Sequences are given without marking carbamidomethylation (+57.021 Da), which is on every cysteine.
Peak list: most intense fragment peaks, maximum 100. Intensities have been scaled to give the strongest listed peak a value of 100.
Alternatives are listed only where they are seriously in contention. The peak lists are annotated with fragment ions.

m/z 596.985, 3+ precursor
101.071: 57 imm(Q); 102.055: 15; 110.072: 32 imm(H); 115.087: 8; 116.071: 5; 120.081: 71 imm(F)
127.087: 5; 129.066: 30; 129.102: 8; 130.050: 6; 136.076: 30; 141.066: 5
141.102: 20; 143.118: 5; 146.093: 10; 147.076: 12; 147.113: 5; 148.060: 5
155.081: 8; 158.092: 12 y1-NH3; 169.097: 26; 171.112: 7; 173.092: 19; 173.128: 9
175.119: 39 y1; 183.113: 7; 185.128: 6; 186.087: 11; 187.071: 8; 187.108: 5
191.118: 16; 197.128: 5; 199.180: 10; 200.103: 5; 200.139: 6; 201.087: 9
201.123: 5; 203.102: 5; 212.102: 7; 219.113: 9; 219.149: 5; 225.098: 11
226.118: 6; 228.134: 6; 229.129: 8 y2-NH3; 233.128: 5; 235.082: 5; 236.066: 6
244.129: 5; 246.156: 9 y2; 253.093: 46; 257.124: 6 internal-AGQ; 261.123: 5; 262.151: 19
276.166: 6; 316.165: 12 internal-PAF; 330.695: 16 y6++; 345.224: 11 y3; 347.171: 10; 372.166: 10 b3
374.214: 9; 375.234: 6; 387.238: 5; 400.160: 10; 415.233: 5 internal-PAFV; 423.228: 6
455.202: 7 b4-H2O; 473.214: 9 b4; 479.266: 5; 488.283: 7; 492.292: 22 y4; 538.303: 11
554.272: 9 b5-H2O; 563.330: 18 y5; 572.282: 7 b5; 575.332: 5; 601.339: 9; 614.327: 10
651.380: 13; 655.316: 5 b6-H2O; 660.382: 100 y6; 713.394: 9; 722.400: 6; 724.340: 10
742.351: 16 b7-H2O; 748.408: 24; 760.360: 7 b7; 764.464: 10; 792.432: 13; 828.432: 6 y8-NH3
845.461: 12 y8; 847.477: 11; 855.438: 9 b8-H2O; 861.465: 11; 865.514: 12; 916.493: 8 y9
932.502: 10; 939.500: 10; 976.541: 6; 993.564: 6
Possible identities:
  FSHTVTSIAGQPAFVAR	0.99
Mods: none | Elemental formula: C81H125N23O23 | Intensity explained: 42% | Species: Synechococcus elongatus | Observed mass: 1787.933 Da

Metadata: The sample under study is from Synechococcus elongatus PCC 7942 = FACHB-805. Experimental condition: strain: PCC 7942; material: isolated thylakoid membranes; genotype: wild type; medium: BG11; treatment: growth light (40 µmol photons m-2 s-1); time: 14 days. Enzyme used for proteolysis: trypsin. The experiment used Q Exactive as its mass spectrometer.